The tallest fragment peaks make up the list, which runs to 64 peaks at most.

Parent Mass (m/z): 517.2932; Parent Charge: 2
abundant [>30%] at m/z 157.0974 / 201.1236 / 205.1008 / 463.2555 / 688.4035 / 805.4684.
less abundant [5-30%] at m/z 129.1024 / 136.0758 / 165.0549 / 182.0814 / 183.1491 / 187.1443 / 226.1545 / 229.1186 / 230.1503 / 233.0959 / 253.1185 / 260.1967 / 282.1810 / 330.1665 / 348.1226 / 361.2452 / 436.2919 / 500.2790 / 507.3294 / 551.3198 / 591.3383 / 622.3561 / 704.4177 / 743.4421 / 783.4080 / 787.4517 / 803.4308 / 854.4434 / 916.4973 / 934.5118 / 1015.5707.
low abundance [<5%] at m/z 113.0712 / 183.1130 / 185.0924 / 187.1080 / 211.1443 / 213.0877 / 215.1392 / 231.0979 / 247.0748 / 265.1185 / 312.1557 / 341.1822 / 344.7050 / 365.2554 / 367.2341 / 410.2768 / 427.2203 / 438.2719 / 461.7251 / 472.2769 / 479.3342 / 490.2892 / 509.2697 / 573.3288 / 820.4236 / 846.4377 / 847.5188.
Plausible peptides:
* VETLTETKI, very high, 99%
Modified residues: none | Elemental formula: C45H80N10O17 | Calculated mass: 1032.5703 Da | Error: +1.5 ppm | Intensity explained: 32% | Bonds covered: 7 of 8 | Protein: ATP-dependent RNA helicase DDX24 (DDX24, Q9GZR7) | Protein positions: 560-568 | Organism: Homo sapiens | Order not fixed by the main ion series: K8-I9
Labelled peaks:
a2: 201.1236
b2: 229.1186
y2: 260.1967
b3-18: 312.1557
b3: 330.1665
y3: 361.2452
y4-18: 472.2769
y4: 490.2892
y5-18: 573.3288
y5: 591.3383
y6: 704.4177
y7-18: 787.4517
y7: 805.4684
y8-18: 916.4973
y8: 934.5118
Likely also present: TMDPKPLAY, 2+, precursor 518.26. Ions: y1 182.0814, b2 233.0959, y2 253.1185, b3 348.1226, y4 463.2555, y6 688.4035, b7 783.4080, y7 803.4308, b8 854.4434

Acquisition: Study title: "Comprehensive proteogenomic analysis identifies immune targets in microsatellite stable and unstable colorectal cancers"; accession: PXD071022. Organism: Homo sapiens. Recorded for this sample: material: primary tumor tissue (large intestine); clinical group: mucinous adenocarcinoma; extract: HLA class I peptides (W6/32 immunoprecipitation). The peptides went into the measurement without being digested by a protease. For these measurements the instrument was Orbitrap Ascend.